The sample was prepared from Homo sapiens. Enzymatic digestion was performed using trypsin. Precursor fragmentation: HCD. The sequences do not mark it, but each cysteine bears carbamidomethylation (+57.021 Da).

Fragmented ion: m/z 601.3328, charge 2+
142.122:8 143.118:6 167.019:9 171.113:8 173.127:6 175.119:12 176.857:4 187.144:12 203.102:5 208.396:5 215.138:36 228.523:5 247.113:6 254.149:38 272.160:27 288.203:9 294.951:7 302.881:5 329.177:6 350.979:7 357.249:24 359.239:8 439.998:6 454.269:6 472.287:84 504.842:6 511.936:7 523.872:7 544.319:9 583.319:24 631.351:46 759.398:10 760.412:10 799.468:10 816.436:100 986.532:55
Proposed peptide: LTGLGQSNAALR picked at isotope +1
Confidence in the match: fairly high
Other candidates: none
Mods: none
Calculated monoisotopic mass: 1199.6622 Da
Share of listed intensity explained: 58%
Backbone bonds with an ion: 8 of 11
Measured neutral mass: 1200.651 Da (M+1 peak)
Stretches of unproven order: L1-T2, G5-Q6, N8-A9
Fragment annotation:
- int(GL-CO), 143.118
- int(GL), 171.113
- y1, 175.119
- a2, 187.144
- b2, 215.138
- b3-H2O, 254.149
- b3, 272.160
- y2, 288.203
- y3, 359.239
- y5, 544.319
- y6, 631.351
- y8, 816.436
- y10, 986.532